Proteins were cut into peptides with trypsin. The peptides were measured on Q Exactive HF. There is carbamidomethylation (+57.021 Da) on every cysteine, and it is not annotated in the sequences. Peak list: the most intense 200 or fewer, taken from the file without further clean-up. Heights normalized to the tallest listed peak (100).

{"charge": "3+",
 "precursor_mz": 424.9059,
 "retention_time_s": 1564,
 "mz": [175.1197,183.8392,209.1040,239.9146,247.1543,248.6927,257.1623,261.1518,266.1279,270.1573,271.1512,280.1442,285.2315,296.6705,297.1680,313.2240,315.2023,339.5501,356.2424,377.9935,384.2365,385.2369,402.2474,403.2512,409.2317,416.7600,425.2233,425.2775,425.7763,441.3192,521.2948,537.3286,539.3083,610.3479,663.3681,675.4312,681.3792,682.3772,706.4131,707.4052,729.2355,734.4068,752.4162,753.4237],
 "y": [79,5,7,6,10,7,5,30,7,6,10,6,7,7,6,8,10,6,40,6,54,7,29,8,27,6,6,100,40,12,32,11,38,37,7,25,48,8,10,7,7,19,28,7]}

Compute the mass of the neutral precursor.
A neutral mass of 1271.696 Da follows from (m/z − 1.00728) × 3.

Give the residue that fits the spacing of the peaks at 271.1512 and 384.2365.
Spacing 113.0853 -> leucine or isoleucine (L/I), residue mass 113.0841.

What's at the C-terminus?
Arginine, symbol R.

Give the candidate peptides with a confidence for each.
#1 RNIHAAAHQVR | confident

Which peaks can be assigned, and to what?
175.1197 -> y1; 209.1040 -> int HA; 257.1623 -> y2-NH3; 261.1518 -> b4^2; 266.1279 -> int HQ; 270.1573 -> y4^2; 271.1512 -> b2; 296.6705 -> b5^2; 356.2424 -> a3; 384.2365 -> b3; 385.2369 -> b3 M+1; 402.2474 -> y3; 403.2512 -> y3 M+1; 521.2948 -> b4; 539.3083 -> y4; 610.3479 -> y5; 663.3681 -> b6; 681.3792 -> y6; 682.3772 -> y6 M+1; 706.4131 -> a7; 734.4068 -> b7; 752.4162 -> y7; 753.4237 -> y7 M+1

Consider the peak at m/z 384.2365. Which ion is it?
Ion: b3. m/z: 384.2365. Corresponds to the first 3 residues (RNI), charge 1+.

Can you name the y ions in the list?
y1, y3, y4, y5, y6 and y7.

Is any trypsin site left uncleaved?
1, C-terminal to R1.